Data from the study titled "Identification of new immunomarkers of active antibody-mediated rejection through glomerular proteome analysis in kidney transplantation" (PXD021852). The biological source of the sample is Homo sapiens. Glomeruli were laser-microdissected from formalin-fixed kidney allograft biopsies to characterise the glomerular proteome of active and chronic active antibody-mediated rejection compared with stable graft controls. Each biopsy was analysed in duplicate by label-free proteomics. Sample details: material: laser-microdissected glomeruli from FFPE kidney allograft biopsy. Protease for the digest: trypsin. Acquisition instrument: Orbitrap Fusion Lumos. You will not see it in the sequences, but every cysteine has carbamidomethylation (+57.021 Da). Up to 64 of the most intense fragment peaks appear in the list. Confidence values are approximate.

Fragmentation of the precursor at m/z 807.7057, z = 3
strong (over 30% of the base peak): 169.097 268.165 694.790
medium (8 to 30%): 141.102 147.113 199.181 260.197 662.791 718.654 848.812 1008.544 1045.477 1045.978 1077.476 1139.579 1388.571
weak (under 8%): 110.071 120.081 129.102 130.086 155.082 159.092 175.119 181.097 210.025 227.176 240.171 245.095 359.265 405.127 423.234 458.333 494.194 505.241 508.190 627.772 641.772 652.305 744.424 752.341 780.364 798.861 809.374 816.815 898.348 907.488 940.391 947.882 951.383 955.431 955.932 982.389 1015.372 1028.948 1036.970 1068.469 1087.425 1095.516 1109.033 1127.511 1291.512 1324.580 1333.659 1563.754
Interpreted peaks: 110.071 -> immonium H, 129.102 -> y1-H2O, 130.086 -> y1-NH3, 141.102 -> a2, 147.113 -> y1, 159.092 -> immonium W, 169.097 -> b2, 240.171 -> a3, 245.095 -> internal PM(+15.99), 260.197 -> y2, 268.165 -> b3, 359.265 -> y3, 405.127 -> internal PM(+15.99)C, 458.333 -> y4, 641.772 -> b11^2, 718.654 -> y18^3, 744.424 -> y7, 907.488 -> y8, 955.431 -> y16^2, 955.932 -> y16^2 isotope, 982.389 -> b17^2, 1008.544 -> y9, 1028.948 -> y17^2, 1045.477 -> y18-CH4SO^2, 1045.978 -> y18-CH4SO^2 isotope, 1068.469 -> y18-H2O^2, 1077.476 -> y18^2, 1139.579 -> y10, 1333.659 -> y12, 1563.754 -> y14
Interpretation: PAVPM(+15.99)CWTEGHMTYGNDVVLK (0.90); PAVP(+15.99)MCWTEGHMTYGNDVVLK (0.05)
The site of the modification is ambiguous.
PTMs: oxidation on M5
Calculated monoisotopic mass: 2420.0963 Da
Error: -0.4 ppm
Share of listed intensity explained: 62%
Backbone bonds with an ion: 14 of 20
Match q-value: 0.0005
Protein match: V-set and immunoglobulin domain-containing protein 8 (VSIG8, P0DPA2)
Location: 146-166
Species: Homo sapiens
Observed mass: 2420.095 Da